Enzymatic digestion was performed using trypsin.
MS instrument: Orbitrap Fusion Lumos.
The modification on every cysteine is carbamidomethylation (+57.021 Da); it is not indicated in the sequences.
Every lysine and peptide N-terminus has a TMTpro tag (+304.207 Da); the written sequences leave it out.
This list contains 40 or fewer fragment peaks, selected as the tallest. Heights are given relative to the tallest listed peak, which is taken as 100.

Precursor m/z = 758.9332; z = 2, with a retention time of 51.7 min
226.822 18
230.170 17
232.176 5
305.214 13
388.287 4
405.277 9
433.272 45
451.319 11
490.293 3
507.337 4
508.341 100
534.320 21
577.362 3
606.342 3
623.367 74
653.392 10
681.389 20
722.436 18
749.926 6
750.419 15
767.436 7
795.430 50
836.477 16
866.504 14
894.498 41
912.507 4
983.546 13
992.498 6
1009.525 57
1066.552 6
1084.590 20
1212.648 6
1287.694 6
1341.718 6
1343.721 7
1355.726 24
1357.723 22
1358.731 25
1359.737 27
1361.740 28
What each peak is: y1 at 451.319; y2 at 508.341; y3 at 623.367; y4 at 722.436; y5 at 836.477; y6 at 983.546; y7 at 1084.590; b1 at 433.272; b2 at 534.320; b3 at 681.389; b4 at 795.430; b5 at 894.498; b6 at 1009.525; b7 at 1066.552; y3-NH3 at 606.342; b6-NH3 at 992.498; a1 at 405.277; a3 at 653.392; a4 at 767.436; a5 at 866.504; parent-H2O 2+ at 749.926; parent-NH3 2+ at 750.419; cleaved tag at 305.214
Leading candidate: QTFNVN[Deamidated]GK
Match probability: 99%
Next best: nothing close
Mods: deamidation on N6
Molecular formula: C55[13C]14H111N13[15N]4O20
Theoretical neutral mass: 1515.8542 Da
Error: -1.6 ppm
Cleavages seen: 7 of 7
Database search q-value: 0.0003
Protein: DNA-directed RNA polymerase subunit beta' (rpoC, Q6MJ10)
Position in protein: 691-698
Organism: Bdellovibrio bacteriovorus
Residues the ladder does not order: none